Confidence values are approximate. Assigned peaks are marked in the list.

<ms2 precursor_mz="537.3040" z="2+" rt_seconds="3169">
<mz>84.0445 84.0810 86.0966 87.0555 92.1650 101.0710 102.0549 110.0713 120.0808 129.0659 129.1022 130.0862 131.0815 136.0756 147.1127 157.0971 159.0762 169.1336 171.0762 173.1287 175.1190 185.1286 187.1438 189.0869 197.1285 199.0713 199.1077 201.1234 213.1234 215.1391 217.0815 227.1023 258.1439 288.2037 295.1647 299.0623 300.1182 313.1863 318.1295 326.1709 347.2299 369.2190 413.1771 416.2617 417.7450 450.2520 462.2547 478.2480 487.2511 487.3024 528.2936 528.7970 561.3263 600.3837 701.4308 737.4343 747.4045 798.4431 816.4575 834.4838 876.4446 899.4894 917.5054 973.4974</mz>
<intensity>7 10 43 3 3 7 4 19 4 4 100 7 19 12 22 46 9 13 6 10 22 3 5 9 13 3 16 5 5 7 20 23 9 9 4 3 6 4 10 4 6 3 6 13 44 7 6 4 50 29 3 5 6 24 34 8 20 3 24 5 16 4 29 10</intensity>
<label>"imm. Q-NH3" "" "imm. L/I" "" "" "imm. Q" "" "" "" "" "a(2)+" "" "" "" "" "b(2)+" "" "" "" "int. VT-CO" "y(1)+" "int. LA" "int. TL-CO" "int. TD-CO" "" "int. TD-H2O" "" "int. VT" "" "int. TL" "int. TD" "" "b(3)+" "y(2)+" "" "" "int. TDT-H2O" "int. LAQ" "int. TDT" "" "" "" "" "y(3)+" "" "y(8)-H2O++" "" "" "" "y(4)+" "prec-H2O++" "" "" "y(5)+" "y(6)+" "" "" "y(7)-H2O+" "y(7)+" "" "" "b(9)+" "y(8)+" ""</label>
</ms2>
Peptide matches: {"GVTDTLAQIR": "firm, 99%"}
PTMs: none; Error: +5.4 ppm; Intensity explained: 56%; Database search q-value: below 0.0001; Protein: SRC kinase signaling inhibitor 1 (Srcin1, Q9QWI6); Protein positions: 884-893; Organism: Mus musculus; Observed mass: 1072.593 Da; Order not fixed by the main ion series: G1-V2
Probable co-eluting peptide: VPEWVDTVK, 2+, precursor 536.79. Ions: y(1)+ 147.11, b(2)+ 197.13, b(3)+ 326.17, y(3)+ 347.23, y(4)+ 462.25, y(5)+ 561.33, y(6)+ 747.40, y(7)+ 876.44, y(8)+ 973.50

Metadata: The material is from Mus musculus. Sample details: material: brain tryptic digest; dose: 100 ng peptide injected. Cleavage enzyme: trypsin. The peptide ions were fragmented by HCD; the mass spectrometer was Q Exactive.